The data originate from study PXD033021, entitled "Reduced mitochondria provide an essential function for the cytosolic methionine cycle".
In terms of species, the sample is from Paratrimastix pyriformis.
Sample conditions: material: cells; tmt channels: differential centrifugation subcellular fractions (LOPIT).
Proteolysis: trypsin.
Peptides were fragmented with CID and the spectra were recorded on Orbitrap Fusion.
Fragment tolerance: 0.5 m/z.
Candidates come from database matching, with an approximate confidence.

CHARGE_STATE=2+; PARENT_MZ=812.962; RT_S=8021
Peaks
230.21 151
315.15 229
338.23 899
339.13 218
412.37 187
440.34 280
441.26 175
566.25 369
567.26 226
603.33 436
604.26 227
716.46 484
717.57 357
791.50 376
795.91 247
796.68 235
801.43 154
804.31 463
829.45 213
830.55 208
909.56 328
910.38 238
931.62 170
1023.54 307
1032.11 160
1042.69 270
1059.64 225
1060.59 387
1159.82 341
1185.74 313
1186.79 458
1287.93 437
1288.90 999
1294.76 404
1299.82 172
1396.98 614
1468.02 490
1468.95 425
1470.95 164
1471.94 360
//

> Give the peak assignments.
[(338.23, "y2"), (566.25, "y4"), (909.56, "y7"), (1185.74, "y9"), (440.34, "b2"), (603.33, "b3"), (716.46, "b4"), (829.45, "b5"), (1059.64, "b7"), (1287.93, "b9"), (412.37, "a2"), (804.31, "precursor-H2O^2+"), (604.26, "b3 isotope"), (910.38, "y7 isotope")]

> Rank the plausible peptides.
[TMT6plex]-PIYILTEVEYR
Estimated probability: 0.99